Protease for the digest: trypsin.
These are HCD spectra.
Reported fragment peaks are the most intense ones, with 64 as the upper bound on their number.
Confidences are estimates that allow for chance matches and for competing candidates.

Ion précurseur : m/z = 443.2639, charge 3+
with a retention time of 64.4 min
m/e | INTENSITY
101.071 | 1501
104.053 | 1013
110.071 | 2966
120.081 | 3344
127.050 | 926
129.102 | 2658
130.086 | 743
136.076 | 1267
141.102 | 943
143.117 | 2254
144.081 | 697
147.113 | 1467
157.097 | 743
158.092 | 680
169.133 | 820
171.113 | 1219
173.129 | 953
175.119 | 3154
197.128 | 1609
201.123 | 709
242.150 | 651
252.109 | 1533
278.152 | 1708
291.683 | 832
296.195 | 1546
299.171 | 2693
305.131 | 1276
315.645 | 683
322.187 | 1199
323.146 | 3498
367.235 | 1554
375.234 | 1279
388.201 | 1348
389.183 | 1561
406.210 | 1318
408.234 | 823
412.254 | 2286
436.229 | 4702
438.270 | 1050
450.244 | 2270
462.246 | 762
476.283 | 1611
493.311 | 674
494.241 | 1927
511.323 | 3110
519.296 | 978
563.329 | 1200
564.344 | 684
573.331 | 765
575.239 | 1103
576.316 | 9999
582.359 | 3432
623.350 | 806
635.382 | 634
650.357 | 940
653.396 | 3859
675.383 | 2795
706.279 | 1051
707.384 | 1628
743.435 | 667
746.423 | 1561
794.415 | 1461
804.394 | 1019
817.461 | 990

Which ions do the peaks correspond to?
- y1+ +K, 147.11
- y2+ +M, 278.15
- y3+ +Q, 406.21
- y4+ +I, 519.30
- y5+ +G, 576.32
- y6+ +V, 675.38
- y7+ +A, 746.42
- y8+ +A, 817.46
- b3++ +KSP, 157.10
- b4+ +V, 412.25
- b5+ +V, 511.32
- b6+ +A, 582.36
- b6++, 291.68
- b7+ +A, 653.40
- y1-H2O+, 129.10
- y1-NH3+, 130.09
- y3-H2O+, 388.20
- y3-NH3+, 389.18
- b5-H2O+, 493.31
- b6-H2O+, 564.34
- b7-H2O+, 635.38
- internal VAA, 242.15
- internal PVV, 296.20
- internal GIQ, 299.17
- internal PVVA, 367.24
- internal PVVAA, 438.27
- imm. Q, 101.07
- imm. M, 104.05

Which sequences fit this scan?
KSPVVAAVGIQMK (confidence 99%)
Probable co-eluting peptide: HNALPSGSLQFR (3+, m/z 442.90): y1+ 175.12, b2+ 252.11, y2+ 322.19, b3+ 323.15, b4+ 436.23, y3+ 450.24, y4+ 563.33, y5+ 650.36, y6+ 707.38, y7+ 794.42